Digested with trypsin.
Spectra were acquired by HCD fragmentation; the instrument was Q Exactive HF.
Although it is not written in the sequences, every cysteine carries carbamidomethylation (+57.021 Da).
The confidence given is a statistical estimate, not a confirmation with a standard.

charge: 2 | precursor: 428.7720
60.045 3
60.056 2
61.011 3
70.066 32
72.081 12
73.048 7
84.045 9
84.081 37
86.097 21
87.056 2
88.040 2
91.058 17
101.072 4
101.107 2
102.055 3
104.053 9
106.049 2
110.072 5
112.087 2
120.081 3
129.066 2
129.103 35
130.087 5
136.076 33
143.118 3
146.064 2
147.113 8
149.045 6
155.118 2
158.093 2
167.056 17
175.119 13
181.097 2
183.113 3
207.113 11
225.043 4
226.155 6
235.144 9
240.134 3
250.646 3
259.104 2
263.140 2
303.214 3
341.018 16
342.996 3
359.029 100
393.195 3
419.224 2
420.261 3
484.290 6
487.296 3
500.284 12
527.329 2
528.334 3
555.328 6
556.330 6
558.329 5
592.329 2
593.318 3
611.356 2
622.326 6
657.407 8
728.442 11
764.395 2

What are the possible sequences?
KAGINVVR (0.99)

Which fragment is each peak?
[(175.119, "y1 +R"), (487.296, "y4 +NVV"), (657.407, "y6 +GI"), (728.442, "y7 +A"), (484.290, "b5"), (158.093, "y1-NH3"), (183.113, "b2-NH3"), (240.134, "b3-NH3"), (101.107, "a1"), (420.261, "precursor-NH3²⁺"), (72.081, "imm(V)"), (84.081, "imm(K-NH3)"), (86.097, "imm(L/I)"), (87.056, "imm(N)"), (112.087, "imm(R-NH3)")]